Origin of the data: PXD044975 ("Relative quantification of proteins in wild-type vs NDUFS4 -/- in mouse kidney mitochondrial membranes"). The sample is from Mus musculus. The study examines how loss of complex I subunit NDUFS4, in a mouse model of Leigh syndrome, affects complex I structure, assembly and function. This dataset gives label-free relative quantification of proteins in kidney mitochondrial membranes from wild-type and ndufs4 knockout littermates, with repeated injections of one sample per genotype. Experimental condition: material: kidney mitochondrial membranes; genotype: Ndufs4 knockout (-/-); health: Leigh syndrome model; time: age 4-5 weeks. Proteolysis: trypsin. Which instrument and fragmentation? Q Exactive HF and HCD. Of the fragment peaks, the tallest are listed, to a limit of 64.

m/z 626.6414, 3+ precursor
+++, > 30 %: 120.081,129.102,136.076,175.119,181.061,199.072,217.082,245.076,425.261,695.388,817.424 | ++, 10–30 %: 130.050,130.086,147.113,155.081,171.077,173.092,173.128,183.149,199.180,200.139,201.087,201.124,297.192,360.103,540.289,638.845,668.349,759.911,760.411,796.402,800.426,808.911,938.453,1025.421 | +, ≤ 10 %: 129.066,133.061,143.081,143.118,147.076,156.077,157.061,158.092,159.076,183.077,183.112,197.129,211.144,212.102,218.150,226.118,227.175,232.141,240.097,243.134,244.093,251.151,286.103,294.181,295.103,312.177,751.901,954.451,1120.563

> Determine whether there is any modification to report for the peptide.
No reportable modification.

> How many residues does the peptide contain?
Length: 15 residues.

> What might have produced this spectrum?
DEDEIRPVQQQDLHR [confident]

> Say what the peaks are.
175.119 (y1); 312.177 (y2); 425.261 (y3); 540.289 (y4); 668.349 (y5); 796.402 (y6); 638.845 (y10(2+)); 695.388 (y11(2+)); 759.911 (y12(2+)); 817.424 (y13(2+)); 245.076 (b2); 360.103 (b3); 954.451 (b8); 158.092 (y1-NH3); 808.911 (y13-NH3(2+)); 217.082 (a2); 197.129 (PV internal); 243.134 (EI internal); 244.093 (QD internal); 251.151 (LH internal); 760.411 (y12(2+) isotope)